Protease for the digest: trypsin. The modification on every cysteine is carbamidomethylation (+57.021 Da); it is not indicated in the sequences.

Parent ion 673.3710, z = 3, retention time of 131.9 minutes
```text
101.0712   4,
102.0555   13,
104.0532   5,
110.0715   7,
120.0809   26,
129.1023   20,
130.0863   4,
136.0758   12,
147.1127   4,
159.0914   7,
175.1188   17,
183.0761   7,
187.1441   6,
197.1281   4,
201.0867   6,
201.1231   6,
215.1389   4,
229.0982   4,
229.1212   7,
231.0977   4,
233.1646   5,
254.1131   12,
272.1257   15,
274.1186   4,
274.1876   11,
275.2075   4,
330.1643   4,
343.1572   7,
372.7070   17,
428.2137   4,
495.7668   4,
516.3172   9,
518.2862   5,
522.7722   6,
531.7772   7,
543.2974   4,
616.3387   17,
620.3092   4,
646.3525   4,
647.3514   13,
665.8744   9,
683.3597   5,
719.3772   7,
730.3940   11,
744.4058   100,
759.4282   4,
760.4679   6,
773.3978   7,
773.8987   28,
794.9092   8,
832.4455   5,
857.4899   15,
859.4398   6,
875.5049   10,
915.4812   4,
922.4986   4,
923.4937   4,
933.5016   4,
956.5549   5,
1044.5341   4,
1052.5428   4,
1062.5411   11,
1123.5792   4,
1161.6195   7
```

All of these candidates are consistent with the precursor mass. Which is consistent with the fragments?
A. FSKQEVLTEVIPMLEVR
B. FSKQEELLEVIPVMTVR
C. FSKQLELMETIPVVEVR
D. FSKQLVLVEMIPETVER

A, peptide FSKQEVLTEVIPMLEVR.

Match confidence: 99%
Fragment ions:
175.1188,y1
274.1876,y2
516.3172,y4
647.3514,y5
744.4058,y6
372.7070,y6^2
857.4899,y7
956.5549,y8
543.2974,y9^2
620.3092,b5
719.3772,b6
832.4455,b7
933.5016,b8
1062.5411,b9
531.7772,b9^2
1161.6195,b10
922.4986,b16^2
915.4812,b8-18
1044.5341,b9-18
522.7722,b9-18^2
187.1441,int LT-28
197.1281,int LT-18
215.1389,int LT
229.0982,int PM
231.0977,int TE
330.1643,int TEV
101.0712,imm(Q)
102.0555,imm(E)
104.0532,imm(M)
120.0809,imm(F)